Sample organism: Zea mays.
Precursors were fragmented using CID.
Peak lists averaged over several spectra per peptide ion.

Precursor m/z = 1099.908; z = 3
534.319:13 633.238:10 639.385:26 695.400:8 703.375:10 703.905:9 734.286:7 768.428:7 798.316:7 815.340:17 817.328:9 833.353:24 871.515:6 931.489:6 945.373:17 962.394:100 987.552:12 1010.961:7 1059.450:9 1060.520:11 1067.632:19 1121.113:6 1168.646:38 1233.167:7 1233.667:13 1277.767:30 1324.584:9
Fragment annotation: 534.32: y9++ | 633.24: b6 | 639.39: y11++ | 695.40: y12-NH3++ | 703.91: y12++ | 734.29: b7 | 768.43: y13++ | 815.34: b8-H2O | 833.35: b8 | 871.52: y7 | 945.37: b9-NH3 | 962.39: b9 | 987.55: y17++ | 1059.45: b10 | 1067.63: y9 | 1168.65: y21++ | 1233.17: y22++ | 1233.67: y22++ isotope | 1277.77: y11 | 1324.58: b13
Call: NNSSTETVEPPPAPLEVEEPLPVEIVLLER [probable, 90%]
Modifications: none
Elemental formula: C146H237N35O51
Backbone bonds with an ion: 11 of 29
Order taken from the database: N1-E6, P11-A13, P14-V17, P20-L21, P22-V23, E24-R30